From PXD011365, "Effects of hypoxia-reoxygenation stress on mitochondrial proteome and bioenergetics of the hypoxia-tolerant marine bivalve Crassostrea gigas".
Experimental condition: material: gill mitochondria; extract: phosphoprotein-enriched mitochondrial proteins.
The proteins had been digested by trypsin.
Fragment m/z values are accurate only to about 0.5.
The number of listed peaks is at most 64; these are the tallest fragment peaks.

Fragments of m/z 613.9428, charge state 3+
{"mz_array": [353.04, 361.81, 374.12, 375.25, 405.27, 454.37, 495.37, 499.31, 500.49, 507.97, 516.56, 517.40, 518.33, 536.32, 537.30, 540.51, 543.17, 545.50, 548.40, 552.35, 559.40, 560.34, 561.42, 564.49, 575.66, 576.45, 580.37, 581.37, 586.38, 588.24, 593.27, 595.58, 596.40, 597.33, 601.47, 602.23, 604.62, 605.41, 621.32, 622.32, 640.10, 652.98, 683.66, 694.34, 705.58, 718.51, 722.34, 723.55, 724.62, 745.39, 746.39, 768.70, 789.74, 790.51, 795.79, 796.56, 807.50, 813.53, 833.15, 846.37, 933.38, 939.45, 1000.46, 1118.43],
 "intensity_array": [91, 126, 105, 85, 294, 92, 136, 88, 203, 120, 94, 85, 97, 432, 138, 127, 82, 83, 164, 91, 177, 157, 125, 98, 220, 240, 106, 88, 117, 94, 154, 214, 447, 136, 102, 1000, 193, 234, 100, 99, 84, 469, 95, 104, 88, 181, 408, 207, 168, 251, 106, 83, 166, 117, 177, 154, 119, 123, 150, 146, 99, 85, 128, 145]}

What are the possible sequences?
DPAQFWTSGQWMTER, probability 99%

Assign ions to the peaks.
- y3, 405.27
- y7(2+), 454.37
- y4-H2O, 518.33
- y4, 536.32
- y4 isotope, 537.30
- y9(2+), 548.40
- b5, 559.40
- b11(2+), 652.98
- b12(2+), 718.51
- y5, 722.34
- b6, 745.39
- b6 isotope, 746.39
- b7, 846.37
- b8, 933.38

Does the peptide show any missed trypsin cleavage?
None were missed.

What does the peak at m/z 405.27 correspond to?
At m/z 405.27: y3, corresponding to the last 3 residues (TER), charge 1+.